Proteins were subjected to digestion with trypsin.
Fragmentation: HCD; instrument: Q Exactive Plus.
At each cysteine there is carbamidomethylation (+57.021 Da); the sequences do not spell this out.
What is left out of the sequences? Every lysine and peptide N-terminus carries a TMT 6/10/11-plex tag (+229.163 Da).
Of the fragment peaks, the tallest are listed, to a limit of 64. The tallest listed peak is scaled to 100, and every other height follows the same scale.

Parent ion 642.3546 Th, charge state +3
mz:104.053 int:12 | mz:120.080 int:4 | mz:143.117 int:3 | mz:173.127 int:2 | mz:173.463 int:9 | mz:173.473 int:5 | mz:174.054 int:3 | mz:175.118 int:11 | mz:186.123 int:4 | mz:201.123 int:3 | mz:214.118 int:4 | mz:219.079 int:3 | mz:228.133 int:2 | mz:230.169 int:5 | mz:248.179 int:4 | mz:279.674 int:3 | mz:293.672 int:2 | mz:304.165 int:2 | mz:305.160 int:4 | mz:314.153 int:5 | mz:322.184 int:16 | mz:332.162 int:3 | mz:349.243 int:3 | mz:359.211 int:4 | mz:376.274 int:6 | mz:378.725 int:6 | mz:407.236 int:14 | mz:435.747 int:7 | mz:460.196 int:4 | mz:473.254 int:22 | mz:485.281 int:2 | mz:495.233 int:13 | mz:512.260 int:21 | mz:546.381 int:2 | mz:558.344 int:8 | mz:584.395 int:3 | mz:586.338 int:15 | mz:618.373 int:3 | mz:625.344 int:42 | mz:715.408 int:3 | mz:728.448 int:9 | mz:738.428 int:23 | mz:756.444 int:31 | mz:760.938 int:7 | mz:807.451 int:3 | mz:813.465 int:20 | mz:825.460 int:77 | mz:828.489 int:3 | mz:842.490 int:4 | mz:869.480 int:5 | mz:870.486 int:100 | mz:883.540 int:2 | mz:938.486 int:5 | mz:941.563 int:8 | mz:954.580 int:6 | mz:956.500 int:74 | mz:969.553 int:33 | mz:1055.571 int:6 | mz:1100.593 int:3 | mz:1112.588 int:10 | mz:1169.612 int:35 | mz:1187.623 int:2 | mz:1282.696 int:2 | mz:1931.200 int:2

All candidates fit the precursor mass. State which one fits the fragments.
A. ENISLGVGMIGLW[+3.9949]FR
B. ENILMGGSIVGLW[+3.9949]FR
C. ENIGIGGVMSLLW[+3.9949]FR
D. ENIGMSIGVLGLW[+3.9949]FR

ENIGIGGVMSLLW[+3.9949]FR (C).

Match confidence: 90%
Fragment annotation:
ion	m/z
imm(M)	104.053
imm(F)	120.080
int SL-28	173.127
y1	175.118
int SL	201.123
int GGV	214.118
int MS	219.079
int NI	228.133
tag ion	230.169
int LW[+3.9949]	304.165
y2-17	305.160
int MSL-18	314.153
y2	322.184
int MSL	332.162
b1	359.211
b2	473.254
y3-17	495.233
y3	512.260
a3	558.344
b3	586.338
y4	625.344
a5	728.448
y5	738.428
b5	756.444
y6-18	807.451
b6	813.465
y6	825.460
a7	842.490
b7	870.486
y7-18	938.486
a8	941.563
y7	956.500
b8	969.553
y8	1055.571
b9	1100.593
y9	1112.588
y10	1169.612
b10	1187.623
y11	1282.696